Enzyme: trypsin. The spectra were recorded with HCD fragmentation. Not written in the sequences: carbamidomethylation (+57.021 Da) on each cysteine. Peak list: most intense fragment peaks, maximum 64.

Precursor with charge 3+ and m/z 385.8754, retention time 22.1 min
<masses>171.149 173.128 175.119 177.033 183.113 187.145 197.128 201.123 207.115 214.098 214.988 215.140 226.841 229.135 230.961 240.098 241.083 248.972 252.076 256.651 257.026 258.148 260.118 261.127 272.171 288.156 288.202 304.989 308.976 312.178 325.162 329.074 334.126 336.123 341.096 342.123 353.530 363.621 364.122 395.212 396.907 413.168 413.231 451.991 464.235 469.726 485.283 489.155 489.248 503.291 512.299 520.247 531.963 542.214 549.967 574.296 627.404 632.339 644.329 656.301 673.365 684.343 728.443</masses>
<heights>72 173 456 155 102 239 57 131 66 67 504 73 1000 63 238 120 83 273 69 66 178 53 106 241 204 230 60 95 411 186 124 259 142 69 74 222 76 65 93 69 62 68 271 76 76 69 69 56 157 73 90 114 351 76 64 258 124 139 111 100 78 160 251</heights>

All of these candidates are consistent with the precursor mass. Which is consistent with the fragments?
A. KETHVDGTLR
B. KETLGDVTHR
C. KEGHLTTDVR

Answer: B, KETLGDVTHR. Matched ions (b and y): 3 for A, 9 for B and 2 for C.

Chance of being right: 99%
Peak annotations:
ion	m/z
y1	175.119
y3(2+)	207.115
y4(2+)	256.651
b2	258.148
y2	312.178
y3-18	395.212
y3	413.231
y4	512.299
b6	644.329
y6	684.343